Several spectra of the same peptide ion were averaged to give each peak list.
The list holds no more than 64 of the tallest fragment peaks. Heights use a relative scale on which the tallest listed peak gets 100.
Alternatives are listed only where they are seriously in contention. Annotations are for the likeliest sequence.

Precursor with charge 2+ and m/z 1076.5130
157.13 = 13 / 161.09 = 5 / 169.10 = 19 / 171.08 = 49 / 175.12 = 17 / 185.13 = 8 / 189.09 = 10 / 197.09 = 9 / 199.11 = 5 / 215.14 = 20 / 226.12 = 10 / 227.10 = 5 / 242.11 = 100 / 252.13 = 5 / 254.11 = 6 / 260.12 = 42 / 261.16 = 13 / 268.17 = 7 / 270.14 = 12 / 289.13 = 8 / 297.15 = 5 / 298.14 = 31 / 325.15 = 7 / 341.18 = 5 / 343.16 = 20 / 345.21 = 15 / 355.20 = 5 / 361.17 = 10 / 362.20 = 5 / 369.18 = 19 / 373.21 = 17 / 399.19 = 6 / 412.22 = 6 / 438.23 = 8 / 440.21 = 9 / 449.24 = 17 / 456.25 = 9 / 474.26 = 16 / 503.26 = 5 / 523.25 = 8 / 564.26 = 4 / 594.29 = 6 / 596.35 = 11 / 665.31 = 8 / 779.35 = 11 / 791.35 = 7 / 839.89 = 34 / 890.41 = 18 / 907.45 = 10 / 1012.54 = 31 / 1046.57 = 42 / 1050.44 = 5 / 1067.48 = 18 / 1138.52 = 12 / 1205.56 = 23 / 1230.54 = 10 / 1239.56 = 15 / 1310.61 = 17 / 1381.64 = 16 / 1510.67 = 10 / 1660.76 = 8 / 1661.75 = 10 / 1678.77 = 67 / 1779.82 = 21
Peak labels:
* 261.16 = y2+
* 362.20 = y3+
* 449.24 = y4+
* 564.26 = y5+
* 665.31 = y6+
* 779.35 = y7+
* 907.45 = y8+
* 1067.48 = y9+
* 1138.52 = y10+
* 1239.56 = y11+
* 1310.61 = y12+
* 1381.64 = y13+
* 1510.67 = y14+
* 1678.77 = y16+
* 839.89 = y16++
* 1779.82 = y17+
* 890.41 = y17++
* 189.09 = b2+
* 260.12 = b3+
* 373.21 = b4+
* 474.26 = b5+
* 1050.44 = y9-NH3+
* 1660.76 = y16-H2O+
* 1661.75 = y16-NH3+
* 171.08 = b2-H2O+
* 242.11 = b3-H2O+
* 355.20 = b4-H2O+
* 456.25 = b5-H2O+
* 161.09 = a2+
* 345.21 = a4+
* 157.13 = internal AI-CO
* 169.10 = internal PA
* 185.13 = internal AI
* 199.11 = internal TP
* 215.14 = internal IT
* 252.13 = internal TPA-H2O
* 270.14 = internal TPA
* 289.13 = internal C(cam)K
* 298.14 = internal PAE
* 343.16 = internal AEAA
* 369.18 = internal PAEA
* 399.19 = internal TPAE
* 440.21 = internal PAEAA
Sequences that fit:
1. STAITPAEAATAC(cam)KNTDSTNK (0.99)
Mods: carbamidomethylation on C13 | Chemical formula: C86H146N26O36S | Calculated mass: 2151.0114 Da | Matched intensity: 76% | Backbone bonds with an ion: 17 of 20 | Order not shown by the fragments: S1-T2, P6-A7, N20-K21

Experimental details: The sample under study is from Escherichia coli. Spectra were acquired by HCD fragmentation.